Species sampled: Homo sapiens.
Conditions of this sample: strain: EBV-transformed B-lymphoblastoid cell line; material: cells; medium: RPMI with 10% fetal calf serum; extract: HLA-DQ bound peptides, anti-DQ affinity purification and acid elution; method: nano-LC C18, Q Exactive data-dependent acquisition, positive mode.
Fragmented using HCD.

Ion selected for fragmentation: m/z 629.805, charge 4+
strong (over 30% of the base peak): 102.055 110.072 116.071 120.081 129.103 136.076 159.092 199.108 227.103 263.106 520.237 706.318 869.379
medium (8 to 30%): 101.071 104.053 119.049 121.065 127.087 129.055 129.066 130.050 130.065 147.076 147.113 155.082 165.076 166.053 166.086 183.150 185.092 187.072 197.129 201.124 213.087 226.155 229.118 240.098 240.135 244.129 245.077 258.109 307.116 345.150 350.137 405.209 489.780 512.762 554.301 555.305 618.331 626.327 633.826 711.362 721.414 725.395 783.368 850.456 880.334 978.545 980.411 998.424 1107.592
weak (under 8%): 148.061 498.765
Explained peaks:
m/z 136.08: immonium Y
m/z 102.06: y1-H2O
m/z 159.09: immonium W
m/z 706.32: y5
m/z 869.38: y6
m/z 520.24: y4
m/z 405.21: y3
m/z 101.07: immonium Q
m/z 240.14: b2-H2O
m/z 618.33: b10++
m/z 980.41: y7-H2O
m/z 711.36: b12++
m/z 345.15: y5-NH3++
m/z 489.78: b8++
m/z 978.55: b8
m/z 121.07: b2-NH3++
m/z 721.41: PRAPWI internal
m/z 998.42: y7
m/z 554.30: b9++
m/z 1107.59: b9
m/z 783.37: PWIEQE internal
Top hit: KEPRAPWIEQEGPEYWDRET, 90%
Modified residues: none | Calculated mass: 2515.1768 Da | Order not fixed by the main ion series: K1-I8, E11-G12, R18-T20